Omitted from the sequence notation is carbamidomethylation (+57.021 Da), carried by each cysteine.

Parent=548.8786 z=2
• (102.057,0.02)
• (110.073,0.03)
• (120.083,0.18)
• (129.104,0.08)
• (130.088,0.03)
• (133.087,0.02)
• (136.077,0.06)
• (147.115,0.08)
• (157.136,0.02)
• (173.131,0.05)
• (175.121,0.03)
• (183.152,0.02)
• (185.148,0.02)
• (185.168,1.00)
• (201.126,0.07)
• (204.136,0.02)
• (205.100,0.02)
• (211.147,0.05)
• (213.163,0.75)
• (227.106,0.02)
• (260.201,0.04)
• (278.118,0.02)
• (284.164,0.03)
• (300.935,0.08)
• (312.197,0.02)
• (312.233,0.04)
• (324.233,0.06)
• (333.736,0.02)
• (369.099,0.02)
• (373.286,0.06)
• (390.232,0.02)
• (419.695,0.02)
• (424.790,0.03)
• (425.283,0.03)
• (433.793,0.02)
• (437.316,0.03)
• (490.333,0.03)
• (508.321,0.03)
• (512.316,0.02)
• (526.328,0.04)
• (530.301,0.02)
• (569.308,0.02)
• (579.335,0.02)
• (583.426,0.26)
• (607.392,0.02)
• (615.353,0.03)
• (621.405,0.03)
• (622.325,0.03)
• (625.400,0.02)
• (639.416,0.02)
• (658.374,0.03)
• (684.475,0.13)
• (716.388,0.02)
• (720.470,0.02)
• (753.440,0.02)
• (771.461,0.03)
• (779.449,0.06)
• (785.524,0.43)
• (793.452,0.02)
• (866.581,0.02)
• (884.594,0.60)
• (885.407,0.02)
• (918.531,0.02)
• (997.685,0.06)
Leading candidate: VLVTTPLLLK (secure)
Error: +14.5 ppm
Share of listed intensity explained: 77%
Bond coverage: 8 of 9
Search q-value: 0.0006
Observed mass: 1095.743 Da
Stretches of unproven order: P6-L7
Annotated peaks: 185.168 = a2 | 213.163 = b2 | 884.594 = y8 | 785.524 = y7 | 583.426 = y5 | 684.475 = y6 | 147.115 = y1 | 129.104 = y1-H2O | 201.126 = VT internal | 997.685 = y9 | 324.233 = PLL internal | 373.286 = y3 | 173.131 = VT-CO internal | 211.147 = PL internal | 312.233 = b3 | 260.201 = y2 | 437.316 = PLLL internal | 130.088 = y1-NH3 | 425.283 = TPLL internal | 490.333 = y9-H2O 2+ | 183.152 = PL-CO internal | 333.736 = y6-H2O 2+ | 433.793 = y8-H2O 2+ | 866.581 = y8-H2O | 312.197 = TPL internal

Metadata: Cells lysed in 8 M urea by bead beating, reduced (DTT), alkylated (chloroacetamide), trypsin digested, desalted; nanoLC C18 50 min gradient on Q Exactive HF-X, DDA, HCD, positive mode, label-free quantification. Recorded for this sample: material: bacterial cells; medium: meat simulation medium; time: exponential growth phase. Proteolysis was carried out with trypsin. The peptide ions were fragmented by HCD; the mass spectrometer was Q Exactive HF-X.